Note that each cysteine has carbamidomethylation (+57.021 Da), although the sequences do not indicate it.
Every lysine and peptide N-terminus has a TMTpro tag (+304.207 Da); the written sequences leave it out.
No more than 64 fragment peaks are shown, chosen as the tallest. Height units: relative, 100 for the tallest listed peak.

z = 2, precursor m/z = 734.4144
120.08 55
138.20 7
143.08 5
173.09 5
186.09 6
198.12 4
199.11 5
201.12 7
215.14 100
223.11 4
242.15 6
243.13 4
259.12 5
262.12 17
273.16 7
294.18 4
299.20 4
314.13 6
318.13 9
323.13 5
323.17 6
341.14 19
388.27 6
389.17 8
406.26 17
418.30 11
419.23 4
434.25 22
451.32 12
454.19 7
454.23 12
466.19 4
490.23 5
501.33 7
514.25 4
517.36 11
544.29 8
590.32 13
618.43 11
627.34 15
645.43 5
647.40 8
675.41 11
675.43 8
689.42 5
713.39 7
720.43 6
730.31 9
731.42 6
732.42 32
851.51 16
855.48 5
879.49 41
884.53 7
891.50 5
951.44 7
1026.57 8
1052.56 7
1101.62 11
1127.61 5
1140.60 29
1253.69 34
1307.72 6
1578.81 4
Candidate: EIQGFFNIPV (confident, 99%)
Modifications: only the fixed ones | Molecular formula: C64[13C]7H107N13[15N]2O18 | Precursor mass error: +3.3 ppm | Cleavages seen: 7 of 9 | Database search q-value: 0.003 | Protein: Phosphoribosyl pyrophosphate synthase-associated protein 2 (PRPSAP2, O60256) | Position in protein: 151-160 | Measured neutral mass: 1466.814 Da
Peak identities: 120.08 immonium F, 186.09 int(QG), 215.14 y2, 242.15 int(IQ), 262.12 int(FN), 406.26 a1, 434.25 b1, 647.40 a3, 675.41 b3, 732.42 b4, 879.49 b5, 1026.57 b6, 1140.60 b7, 1253.69 b8

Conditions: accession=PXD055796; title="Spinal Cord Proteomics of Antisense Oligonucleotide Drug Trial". Sampled organism(s): Homo sapiens. Digestion was done with trypsin. Fragmentation was carried out by HCD, with Orbitrap Astral as the instrument.